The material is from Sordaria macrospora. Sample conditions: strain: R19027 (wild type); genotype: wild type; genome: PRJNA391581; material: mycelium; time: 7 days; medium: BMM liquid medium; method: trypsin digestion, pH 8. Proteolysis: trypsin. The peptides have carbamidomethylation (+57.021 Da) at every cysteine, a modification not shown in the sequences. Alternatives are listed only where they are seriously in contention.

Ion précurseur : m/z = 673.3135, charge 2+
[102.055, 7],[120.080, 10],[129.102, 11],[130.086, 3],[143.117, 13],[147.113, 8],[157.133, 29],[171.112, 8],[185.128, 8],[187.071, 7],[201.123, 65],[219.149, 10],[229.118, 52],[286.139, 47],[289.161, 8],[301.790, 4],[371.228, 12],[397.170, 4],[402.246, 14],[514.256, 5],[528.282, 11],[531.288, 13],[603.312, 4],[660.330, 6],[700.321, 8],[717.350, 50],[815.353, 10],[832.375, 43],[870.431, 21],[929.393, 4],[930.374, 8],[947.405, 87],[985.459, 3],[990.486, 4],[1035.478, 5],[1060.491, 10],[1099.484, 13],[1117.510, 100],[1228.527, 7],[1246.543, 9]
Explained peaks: 102.055 E immonium | 143.117 internal GL-CO | 171.112 internal GL | 187.071 internal EG | 201.123 a2 | 229.118 b2 | 286.139 b3 | 289.161 y2 | 402.246 y3 | 531.288 y4 | 660.330 y5 | 700.321 y6-NH3 | 717.350 y6 | 832.375 y7 | 929.393 y8-H2O | 930.374 y8-NH3 | 947.405 y8 | 1060.491 y9 | 1117.510 y10 | 1246.543 y11
Likeliest peptide: VEGLDDGEELRN, 99%
Modifications: none
Share of listed intensity explained: 75%
Protein's organism: Sordaria macrospora
Observed mass: 1344.612 Da